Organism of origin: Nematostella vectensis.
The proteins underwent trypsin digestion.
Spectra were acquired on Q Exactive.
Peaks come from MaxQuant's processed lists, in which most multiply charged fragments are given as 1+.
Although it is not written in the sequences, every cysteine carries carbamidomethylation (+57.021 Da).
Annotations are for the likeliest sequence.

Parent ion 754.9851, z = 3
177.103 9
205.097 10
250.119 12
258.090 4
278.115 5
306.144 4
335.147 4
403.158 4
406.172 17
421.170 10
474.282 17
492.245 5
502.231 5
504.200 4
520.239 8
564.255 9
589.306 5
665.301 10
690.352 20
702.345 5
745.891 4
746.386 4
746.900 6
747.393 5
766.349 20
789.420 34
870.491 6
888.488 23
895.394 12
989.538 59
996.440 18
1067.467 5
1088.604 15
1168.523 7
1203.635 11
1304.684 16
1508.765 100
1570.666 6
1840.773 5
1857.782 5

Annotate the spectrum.
y2 +CR 335.147
y4 +TQ 564.255
y5 +T 665.301
y6 +T 766.349
y7 +E 895.394
y8 +T 996.440
y9 +A 1067.467
y10 +T 1168.523
y16 1857.782
b2 +NY 278.115
b3 +Q 406.172
y13-H2O 1570.666
a2 250.119

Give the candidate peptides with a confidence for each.
NYQPGDPCYTATETTTQCR - 0.99

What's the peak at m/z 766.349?
m/z 766.349 is labelled y6, which refers to the last 6 residues (TTTQCR), charge 1+.

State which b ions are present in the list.
b2 and b3.

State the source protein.
MACPF domain-containing protein (NEMVEDRAFT_v1g196264, A7RF42), residues 42 to 60.

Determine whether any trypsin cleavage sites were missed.
None were missed.